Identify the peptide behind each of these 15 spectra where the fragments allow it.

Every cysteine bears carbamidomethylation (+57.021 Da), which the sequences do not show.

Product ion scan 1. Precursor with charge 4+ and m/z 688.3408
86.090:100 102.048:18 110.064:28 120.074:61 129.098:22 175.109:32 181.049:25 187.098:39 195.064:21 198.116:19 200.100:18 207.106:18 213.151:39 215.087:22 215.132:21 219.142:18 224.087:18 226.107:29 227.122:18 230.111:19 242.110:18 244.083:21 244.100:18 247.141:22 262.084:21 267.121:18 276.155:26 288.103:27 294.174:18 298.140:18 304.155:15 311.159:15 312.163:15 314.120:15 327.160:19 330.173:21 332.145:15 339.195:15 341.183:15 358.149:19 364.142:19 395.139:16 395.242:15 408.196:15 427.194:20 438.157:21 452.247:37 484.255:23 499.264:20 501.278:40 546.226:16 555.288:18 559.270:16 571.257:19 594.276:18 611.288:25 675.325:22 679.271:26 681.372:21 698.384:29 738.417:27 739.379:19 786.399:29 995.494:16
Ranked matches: not identified
Observed mass: 2749.334 Da

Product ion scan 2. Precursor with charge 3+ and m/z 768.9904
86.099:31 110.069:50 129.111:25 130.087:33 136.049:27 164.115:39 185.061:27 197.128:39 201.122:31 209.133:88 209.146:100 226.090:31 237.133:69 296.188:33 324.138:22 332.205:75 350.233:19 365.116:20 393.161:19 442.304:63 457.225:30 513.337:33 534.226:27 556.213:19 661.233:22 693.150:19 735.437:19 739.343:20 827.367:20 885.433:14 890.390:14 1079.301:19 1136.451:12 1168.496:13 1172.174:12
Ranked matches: unassigned
Observed mass: 2303.949 Da

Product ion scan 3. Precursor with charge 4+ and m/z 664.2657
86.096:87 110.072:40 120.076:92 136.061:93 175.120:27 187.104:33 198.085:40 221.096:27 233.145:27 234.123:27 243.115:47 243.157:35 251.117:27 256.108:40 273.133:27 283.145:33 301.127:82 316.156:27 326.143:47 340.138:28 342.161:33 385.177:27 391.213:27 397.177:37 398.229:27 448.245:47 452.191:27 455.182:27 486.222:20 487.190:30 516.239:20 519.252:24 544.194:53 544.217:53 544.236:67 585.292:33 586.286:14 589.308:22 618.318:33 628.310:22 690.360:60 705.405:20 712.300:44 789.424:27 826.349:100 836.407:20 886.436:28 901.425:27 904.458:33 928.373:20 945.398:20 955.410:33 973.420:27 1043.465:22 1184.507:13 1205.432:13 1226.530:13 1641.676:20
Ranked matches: none found
Observed mass: 2653.034 Da

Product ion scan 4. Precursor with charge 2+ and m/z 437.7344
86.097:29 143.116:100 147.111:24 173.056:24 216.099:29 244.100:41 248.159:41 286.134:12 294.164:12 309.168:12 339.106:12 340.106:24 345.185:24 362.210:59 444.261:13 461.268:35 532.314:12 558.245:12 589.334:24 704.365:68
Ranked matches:
1) DGLQSNIK (75%)
Observed mass: 873.454 Da
Assigned peaks: 86.097 is immonium L/I | 147.111 is y1 | 173.056 is b2 | 286.134 is b3 | 461.268 is y4 | 589.334 is y5

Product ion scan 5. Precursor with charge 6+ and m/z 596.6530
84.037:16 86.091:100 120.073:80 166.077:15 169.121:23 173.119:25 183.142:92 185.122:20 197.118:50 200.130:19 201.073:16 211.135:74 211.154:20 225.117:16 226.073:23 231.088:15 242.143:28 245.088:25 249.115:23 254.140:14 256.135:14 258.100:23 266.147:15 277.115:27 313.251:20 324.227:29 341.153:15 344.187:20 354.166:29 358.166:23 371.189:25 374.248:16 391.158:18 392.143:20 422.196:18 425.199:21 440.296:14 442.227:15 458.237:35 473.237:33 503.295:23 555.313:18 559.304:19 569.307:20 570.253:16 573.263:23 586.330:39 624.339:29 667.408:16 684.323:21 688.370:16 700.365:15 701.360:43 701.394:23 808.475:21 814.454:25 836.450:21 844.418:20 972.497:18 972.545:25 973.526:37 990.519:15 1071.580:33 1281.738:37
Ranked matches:
1) IALQELSAPLIPVFENITVM[+15.9949]PLVGTIDT[+79.9663]ERAK (40%)
Observed mass: 3573.874 Da
Assigned peaks: 374.248 is y3 | 391.158 is y6-H2O++ | 503.295 is y4 | 555.313 is b5 | 586.330 is y5-H3PO4 | 701.360 is y6-H3PO4 | 814.454 is y7-H3PO4 | 972.497 is y9-H3PO4 | 1071.580 is y10-H3PO4 | 1281.738 is y12-H3PO4

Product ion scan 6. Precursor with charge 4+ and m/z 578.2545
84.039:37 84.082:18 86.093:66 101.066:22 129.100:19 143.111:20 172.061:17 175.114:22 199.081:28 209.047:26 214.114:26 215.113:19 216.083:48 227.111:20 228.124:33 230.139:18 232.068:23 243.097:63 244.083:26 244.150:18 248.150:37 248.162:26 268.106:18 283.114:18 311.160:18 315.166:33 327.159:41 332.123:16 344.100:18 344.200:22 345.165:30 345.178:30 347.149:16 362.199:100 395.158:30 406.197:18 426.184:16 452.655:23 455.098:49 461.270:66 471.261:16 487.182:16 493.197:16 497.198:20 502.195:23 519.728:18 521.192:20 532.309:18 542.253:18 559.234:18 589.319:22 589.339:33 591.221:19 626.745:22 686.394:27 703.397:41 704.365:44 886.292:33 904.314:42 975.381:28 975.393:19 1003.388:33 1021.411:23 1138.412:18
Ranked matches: unknown
Observed mass: 2308.989 Da

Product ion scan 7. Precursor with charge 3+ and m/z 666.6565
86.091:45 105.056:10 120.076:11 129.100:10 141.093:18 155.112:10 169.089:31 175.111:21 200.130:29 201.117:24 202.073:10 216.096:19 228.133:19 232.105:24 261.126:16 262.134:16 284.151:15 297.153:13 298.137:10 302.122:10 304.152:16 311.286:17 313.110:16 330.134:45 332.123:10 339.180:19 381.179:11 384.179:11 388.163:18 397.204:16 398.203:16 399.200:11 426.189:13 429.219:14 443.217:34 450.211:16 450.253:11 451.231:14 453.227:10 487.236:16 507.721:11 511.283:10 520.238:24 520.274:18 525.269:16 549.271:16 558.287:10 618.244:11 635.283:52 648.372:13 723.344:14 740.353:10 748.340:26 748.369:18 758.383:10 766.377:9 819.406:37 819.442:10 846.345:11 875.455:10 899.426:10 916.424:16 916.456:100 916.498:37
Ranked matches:
1) SQNIVTDLLPALDS[+79.9663]FER (98%)
Formula: C84H137N22O32P
Mass error: -1.5 ppm
Backbone bonds with an ion: 7 of 16
Observed mass: 1996.948 Da
Residues the ladder does not order: S1-Q2, V5-D7, P10-A11, L12-S14, F15-R17
Assigned peaks: 216.096 is b2 | 313.110 is b3-NH3 | 330.134 is b3 | 443.217 is b4 | 451.231 is y3 | 507.721 is y8++ | 525.269 is b5-NH3 | 635.283 is y5-H3PO4 | 740.353 is b7-H2O | 748.369 is y6-H3PO4 | 758.383 is b7 | 819.406 is y7-H3PO4 | 846.345 is y6 | 916.456 is y8-H3PO4

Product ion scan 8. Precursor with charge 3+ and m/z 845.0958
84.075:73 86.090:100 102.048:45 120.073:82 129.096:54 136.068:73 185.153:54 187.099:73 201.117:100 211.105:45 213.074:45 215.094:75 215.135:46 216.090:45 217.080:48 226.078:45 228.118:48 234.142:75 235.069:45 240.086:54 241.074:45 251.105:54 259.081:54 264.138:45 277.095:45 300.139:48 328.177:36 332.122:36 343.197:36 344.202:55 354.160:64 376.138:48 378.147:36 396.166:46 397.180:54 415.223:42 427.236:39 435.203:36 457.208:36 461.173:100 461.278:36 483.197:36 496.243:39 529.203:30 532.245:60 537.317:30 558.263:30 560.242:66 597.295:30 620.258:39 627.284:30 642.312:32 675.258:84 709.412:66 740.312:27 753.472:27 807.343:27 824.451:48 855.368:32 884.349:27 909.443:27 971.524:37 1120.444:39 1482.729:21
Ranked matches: no confident match
Observed mass: 2532.266 Da

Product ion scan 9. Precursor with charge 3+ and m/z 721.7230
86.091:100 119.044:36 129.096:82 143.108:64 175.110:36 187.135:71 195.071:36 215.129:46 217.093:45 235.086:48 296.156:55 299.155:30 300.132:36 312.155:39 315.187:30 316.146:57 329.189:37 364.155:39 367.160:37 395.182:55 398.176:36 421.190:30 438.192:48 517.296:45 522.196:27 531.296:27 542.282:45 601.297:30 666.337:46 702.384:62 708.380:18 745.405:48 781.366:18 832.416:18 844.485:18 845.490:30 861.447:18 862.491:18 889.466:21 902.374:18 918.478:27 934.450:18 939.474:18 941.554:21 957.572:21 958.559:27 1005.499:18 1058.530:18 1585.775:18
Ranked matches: none found
Observed mass: 2162.147 Da

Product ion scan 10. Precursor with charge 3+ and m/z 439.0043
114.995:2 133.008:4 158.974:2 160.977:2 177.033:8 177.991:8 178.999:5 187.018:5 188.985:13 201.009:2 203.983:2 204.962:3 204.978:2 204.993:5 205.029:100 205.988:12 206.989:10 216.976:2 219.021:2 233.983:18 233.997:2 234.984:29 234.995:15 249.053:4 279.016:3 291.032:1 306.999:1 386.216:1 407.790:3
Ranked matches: no confident match
Observed mass: 1313.991 Da

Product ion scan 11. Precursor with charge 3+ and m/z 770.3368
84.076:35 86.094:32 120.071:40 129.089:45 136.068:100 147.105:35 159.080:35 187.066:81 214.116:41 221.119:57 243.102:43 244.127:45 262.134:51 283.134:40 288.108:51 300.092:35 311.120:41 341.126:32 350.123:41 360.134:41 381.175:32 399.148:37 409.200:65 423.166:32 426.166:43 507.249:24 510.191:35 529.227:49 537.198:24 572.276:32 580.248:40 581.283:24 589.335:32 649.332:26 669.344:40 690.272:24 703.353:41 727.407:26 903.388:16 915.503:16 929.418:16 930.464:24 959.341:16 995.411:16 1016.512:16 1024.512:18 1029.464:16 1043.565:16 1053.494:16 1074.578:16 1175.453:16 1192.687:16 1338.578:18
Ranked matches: no reliable match
Observed mass: 2307.989 Da

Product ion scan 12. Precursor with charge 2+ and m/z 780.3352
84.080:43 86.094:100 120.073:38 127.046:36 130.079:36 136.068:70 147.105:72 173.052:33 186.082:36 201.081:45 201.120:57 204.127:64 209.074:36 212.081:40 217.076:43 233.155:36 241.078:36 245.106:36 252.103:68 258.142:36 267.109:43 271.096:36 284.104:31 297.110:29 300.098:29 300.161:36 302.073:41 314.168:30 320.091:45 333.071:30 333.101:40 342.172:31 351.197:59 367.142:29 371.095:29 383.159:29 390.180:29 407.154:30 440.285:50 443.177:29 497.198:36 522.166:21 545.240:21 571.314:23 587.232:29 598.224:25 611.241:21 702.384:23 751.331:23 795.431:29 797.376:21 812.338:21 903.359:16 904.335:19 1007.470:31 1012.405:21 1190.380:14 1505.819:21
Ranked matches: unassigned
Observed mass: 1558.656 Da

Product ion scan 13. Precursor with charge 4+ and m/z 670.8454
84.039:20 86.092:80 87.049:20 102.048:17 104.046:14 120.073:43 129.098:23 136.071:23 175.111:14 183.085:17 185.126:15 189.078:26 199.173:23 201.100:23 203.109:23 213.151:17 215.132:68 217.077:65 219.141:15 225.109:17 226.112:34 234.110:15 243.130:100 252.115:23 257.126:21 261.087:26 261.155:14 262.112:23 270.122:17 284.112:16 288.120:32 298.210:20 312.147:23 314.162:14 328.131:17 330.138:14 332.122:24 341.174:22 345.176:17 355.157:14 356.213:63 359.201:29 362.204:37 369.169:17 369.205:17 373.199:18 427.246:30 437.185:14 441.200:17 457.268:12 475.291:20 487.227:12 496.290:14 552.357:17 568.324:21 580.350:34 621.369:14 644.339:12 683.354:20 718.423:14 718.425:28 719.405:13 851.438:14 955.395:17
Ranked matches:
1) IELIASENFVSEAVMEAQGSVLTNK at M+1 (50%)
Observed mass: 2679.352 Da (M+1 peak)
Assigned peaks: 243.130 is b2 | 261.155 is y2 | 345.176 is y3-NH3 | 356.213 is b3 | 362.204 is y3 | 457.268 is y4-H2O | 475.291 is y4 | 718.423 is y7

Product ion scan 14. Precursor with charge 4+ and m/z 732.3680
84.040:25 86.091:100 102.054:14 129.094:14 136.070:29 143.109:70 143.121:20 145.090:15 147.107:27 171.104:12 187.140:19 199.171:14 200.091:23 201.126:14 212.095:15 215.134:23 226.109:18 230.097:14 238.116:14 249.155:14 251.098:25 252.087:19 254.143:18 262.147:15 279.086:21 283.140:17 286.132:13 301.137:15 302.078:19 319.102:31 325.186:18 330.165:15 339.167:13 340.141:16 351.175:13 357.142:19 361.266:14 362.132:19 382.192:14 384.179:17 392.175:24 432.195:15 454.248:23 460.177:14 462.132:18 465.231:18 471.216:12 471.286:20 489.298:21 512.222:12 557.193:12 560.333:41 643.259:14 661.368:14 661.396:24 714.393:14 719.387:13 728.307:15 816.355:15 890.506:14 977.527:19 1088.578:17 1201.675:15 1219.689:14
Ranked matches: no peptide assigned
Observed mass: 2925.443 Da

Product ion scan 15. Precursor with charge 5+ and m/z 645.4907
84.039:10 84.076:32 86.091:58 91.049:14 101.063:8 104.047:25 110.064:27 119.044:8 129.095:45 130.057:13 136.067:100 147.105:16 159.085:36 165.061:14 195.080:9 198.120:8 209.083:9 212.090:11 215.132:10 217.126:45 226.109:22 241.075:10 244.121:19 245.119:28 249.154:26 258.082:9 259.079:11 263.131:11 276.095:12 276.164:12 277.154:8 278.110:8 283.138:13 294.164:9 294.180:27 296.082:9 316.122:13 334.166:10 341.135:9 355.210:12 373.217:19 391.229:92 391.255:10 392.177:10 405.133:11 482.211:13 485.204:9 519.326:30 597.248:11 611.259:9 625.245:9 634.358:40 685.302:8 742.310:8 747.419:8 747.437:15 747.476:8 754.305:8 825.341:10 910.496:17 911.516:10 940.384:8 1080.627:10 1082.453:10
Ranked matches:
1) MQEAS[+79.9663]NGKDTMTGHWEIM[+15.9949]GLYIDKPFK (40%)
2) M[+15.9949]QEAS[+79.9663]NGKDTMTGHWEIMGLYIDKPFK (20%)
3) MQEAS[+79.9663]NGKDTM[+15.9949]TGHWEIMGLYIDKPFK (15%)
4) MQEASNGKDT[+79.9663]M[+15.9949]TGHWEIMGLYIDKPFK (5%)
Observed mass: 3222.417 Da
Assigned peaks (top candidate): 277.154 is y2-NH3 | 294.180 is y2 | 391.229 is y3 | 392.177 is internal YID | 482.211 is internal TGHW | 519.326 is y4 | 634.358 is y5 | 747.437 is y6 | 910.496 is y7

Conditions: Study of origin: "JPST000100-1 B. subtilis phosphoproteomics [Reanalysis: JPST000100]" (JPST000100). Sample source (organism): Bacillus subtilis. The proteins were cleaved with trypsin. Run on TripleTOF 5600.